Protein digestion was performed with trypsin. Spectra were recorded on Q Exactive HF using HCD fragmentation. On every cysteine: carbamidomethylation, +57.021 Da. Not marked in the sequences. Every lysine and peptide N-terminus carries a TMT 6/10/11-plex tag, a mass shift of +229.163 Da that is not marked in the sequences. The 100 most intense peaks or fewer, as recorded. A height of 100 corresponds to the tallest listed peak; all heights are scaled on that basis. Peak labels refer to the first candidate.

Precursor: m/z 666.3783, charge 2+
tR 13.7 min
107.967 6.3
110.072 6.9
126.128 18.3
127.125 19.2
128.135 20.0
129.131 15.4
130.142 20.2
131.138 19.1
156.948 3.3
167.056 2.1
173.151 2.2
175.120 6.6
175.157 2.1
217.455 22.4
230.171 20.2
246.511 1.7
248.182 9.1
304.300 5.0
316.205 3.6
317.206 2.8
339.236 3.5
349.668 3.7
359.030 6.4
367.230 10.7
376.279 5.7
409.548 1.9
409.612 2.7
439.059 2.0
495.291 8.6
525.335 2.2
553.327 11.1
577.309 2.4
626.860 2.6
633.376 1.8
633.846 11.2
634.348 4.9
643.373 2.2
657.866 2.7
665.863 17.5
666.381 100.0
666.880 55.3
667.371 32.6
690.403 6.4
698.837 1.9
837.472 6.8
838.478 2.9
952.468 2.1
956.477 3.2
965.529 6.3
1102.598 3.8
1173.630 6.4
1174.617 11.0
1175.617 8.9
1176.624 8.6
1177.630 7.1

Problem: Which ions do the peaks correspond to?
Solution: 376.279 -> y1 +K; 633.376 -> y3 +QE; 690.403 -> y4 +G; 837.472 -> y5 +F; 965.529 -> y6 +Q; 367.230 -> b1 +H; 495.291 -> b2 +Q; 956.477 -> b6; 339.236 -> a1; 657.866 -> precursor-NH3^2+; 666.381 -> precursor^2+; 110.072 -> immonium H; 230.171 -> cleaved tag; 126.128 -> reporter; 127.125 -> reporter; 128.135 -> reporter; 129.131 -> reporter; 130.142 -> reporter; 131.138 -> reporter; 666.880 -> precursor^2+ 13C; 838.478 -> y5 13C

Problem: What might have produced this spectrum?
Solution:
- HQFGQEK (confidence 98%)

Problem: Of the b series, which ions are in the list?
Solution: b1, b2 and b6.

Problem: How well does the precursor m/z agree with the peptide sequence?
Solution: Calculated m/z 666.3772 implies an error of +1.6 ppm.

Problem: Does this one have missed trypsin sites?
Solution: No.